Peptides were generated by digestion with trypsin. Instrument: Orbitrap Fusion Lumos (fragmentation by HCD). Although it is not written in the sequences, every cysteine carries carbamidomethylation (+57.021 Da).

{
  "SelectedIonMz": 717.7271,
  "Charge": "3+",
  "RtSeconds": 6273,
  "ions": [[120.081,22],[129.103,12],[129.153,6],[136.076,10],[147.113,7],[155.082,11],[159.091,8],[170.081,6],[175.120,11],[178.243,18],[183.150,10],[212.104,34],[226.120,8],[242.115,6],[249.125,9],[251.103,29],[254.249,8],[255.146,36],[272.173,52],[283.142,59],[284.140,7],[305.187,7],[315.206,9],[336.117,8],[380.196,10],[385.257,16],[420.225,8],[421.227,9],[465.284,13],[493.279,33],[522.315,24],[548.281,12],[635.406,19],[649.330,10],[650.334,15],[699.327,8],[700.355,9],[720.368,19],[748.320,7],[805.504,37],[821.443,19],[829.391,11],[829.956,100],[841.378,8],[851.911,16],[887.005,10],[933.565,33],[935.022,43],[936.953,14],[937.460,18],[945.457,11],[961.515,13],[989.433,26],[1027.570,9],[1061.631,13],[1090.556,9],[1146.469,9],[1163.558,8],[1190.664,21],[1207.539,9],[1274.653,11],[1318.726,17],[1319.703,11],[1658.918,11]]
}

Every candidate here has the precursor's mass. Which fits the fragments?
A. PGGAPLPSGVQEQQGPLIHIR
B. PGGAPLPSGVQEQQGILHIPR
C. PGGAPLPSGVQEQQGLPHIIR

B (PGGAPLPSGVQEQQGILHIPR). Ion matches (b and y): 17 for A, 21 for B and 18 for C.

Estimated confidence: 0.99
Labelled peaks: b2 = 155.082; y1 = 175.120; b3 = 212.104; int(GAP) = 226.120; int(PSG) = 242.115; y2-NH3 = 255.146; y2 = 272.173; b4 = 283.142; b5 = 380.196; y3 = 385.257; a6 = 465.284; b6 = 493.279; y4 = 522.315; y5 = 635.406; y7 = 805.504; y15-NH3++ = 821.443; y15++ = 829.956; y8 = 933.565; y17++ = 935.022; b11 = 961.515; y20++ = 1027.570; y9 = 1061.631; b12 = 1090.556; y10 = 1190.664; y11 = 1318.726; y15 = 1658.918